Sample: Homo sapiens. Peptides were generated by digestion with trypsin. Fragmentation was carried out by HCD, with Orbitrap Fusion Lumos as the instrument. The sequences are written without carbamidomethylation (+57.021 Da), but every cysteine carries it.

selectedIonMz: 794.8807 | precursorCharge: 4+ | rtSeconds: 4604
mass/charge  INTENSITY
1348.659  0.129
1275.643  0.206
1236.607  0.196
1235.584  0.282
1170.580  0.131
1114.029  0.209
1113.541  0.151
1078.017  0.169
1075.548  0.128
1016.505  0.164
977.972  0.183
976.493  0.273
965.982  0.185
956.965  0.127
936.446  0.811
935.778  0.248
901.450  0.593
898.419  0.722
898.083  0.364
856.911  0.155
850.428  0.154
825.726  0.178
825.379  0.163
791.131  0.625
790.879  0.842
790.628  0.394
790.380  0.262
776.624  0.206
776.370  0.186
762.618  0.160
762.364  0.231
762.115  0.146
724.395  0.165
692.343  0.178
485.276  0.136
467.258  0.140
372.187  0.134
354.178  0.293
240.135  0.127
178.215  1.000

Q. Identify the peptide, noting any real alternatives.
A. EK[GG]ISMFCHVEPEQVICVHDVSSIYR (0.99)

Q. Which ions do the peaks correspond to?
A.
mz,ion
354.178,b2-H2O
372.187,b2
467.258,b3-H2O
485.276,b3
724.395,y6
762.618,y24++++
776.370,y19+++
790.380,precursor-H2O++++
790.628,precursor-NH3++++
790.879,precursor-NH3++++ isotope
791.131,precursor-NH3++++ 2nd isotope
825.379,y20+++
850.428,b6
898.083,y22+++
898.419,y22+++ isotope
901.450,y15++
935.778,y23+++
956.965,y16-H2O++
965.982,y16++
976.493,y8
1016.505,y24+++
1075.548,y9
1235.584,y10
1348.659,y11